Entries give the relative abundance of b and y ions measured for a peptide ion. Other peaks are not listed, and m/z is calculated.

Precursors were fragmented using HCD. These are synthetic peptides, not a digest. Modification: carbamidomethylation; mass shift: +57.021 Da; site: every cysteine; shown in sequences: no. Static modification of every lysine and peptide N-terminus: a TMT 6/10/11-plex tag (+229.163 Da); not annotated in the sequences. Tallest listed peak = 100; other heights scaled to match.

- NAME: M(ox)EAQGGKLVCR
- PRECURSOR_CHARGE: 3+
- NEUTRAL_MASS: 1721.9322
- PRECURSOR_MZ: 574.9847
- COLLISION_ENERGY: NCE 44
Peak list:
(175.119,100) [y1]
(335.150,13) [y2]
(377.206,6) [b1]
(434.218,9) [y3]
(481.294,4) [y6++]
(506.248,7) [b2]
(509.805,13) [y7++]
(547.302,10) [y4]
(573.834,12) [y8++]
(577.285,4) [b3]
(588.826,7) [b7++]
(609.353,30) [y9++]
(645.368,6) [b8++]
(673.874,28) [y10++]
(774.918,4) [b10++]
(1018.603,7) [y7]
(1146.661,3) [y8]
END

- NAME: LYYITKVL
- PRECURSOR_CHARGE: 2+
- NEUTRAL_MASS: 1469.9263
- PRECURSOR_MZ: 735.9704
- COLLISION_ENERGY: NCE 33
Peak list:
(231.170,18) [y2]
(343.254,100) [b1]
(506.318,50) [b2]
(588.428,16) [y3]
(620.889,22) [b6++]
(669.381,33) [b3]
(689.476,44) [y4]
(782.465,25) [b4]
(802.560,20) [y5]
(883.513,9) [b5]
(965.623,20) [y6]
(1128.687,17) [y7]
END

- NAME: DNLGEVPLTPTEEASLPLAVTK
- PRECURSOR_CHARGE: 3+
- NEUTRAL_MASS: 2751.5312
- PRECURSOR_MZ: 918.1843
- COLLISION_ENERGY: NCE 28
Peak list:
(376.276,15) [y1]
(429.287,22) [y6++]
(477.323,24) [y2]
(485.829,3) [y7++]
(572.324,2) [b3]
(576.392,20) [y3]
(647.429,16) [y4]
(758.388,13) [b5]
(760.513,4) [y5]
(792.956,3) [y13++]
(857.566,100) [y6]
(948.548,2) [y16++]
(970.650,7) [y7]
(1057.682,8) [y8]
(1067.593,13) [b8]
(1128.719,4) [y9]
(1168.641,48) [b9]
(1257.762,1) [y10]
(1366.742,1) [b11]
(1495.784,1) [b12]
(1584.905,2) [y13]
(1895.980,2) [b16]
END

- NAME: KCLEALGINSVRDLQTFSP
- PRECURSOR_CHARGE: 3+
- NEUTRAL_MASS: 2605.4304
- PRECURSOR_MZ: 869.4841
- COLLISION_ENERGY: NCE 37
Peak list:
(116.071,93) [y1]
(203.103,68) [y2]
(374.233,14) [b2++]
(430.775,18) [b3++]
(495.296,100) [b4++]
(530.815,84) [b5++]
(587.357,44) [b6++]
(615.868,73) [b7++]
(672.410,17) [b8++]
(729.431,23) [b9++]
(772.947,16) [b10++]
(958.045,25) [b13++]
(989.585,14) [b4]
(1014.587,14) [b14++]
(1060.623,13) [b5]
(1078.617,33) [b15++]
(1129.141,24) [b16++]
(1149.590,9) [y10]
(1173.707,7) [b6]
(1202.675,18) [b17++]
(1263.633,20) [y11]
END

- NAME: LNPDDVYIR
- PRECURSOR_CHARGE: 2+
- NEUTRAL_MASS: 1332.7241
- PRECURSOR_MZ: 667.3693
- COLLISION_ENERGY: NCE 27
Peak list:
(175.119,46) [y1]
(343.254,40) [b1]
(451.266,4) [y3]
(457.297,38) [b2]
(550.335,100) [y4]
(665.362,52) [y5]
(669.377,47) [b4]
(784.404,100) [b5]
(877.441,23) [y7]
(883.472,23) [b6]
(991.484,26) [y8]
(1046.536,20) [b7]
(1159.620,10) [b8]
END

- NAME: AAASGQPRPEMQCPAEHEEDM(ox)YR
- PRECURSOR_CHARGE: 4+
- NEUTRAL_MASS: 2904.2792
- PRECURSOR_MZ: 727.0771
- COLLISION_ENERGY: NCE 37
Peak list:
(175.119,10) [y1]
(301.207,11) [b1]
(338.182,3) [y2]
(372.244,5) [b2]
(443.282,6) [b3]
(484.777,6) [b8++]
(485.218,6) [y3]
(498.198,15) [y7++]
(530.314,6) [b4]
(587.335,5) [b5]
(597.825,25) [b10++]
(600.245,4) [y4]
(646.764,4) [y10++]
(663.345,29) [b11++]
(683.326,9) [b17+++]
(715.394,12) [b6]
(727.375,100) [b12++]
(729.287,7) [y5]
(769.355,4) [b19+++]
(807.390,51) [b13++]
(807.697,8) [b20+++]
(855.916,2) [b14++]
(858.330,12) [y6]
(891.435,16) [b15++]
(955.956,40) [b16++]
(995.389,8) [y7]
(1124.431,5) [y8]
(1292.521,2) [y10]
END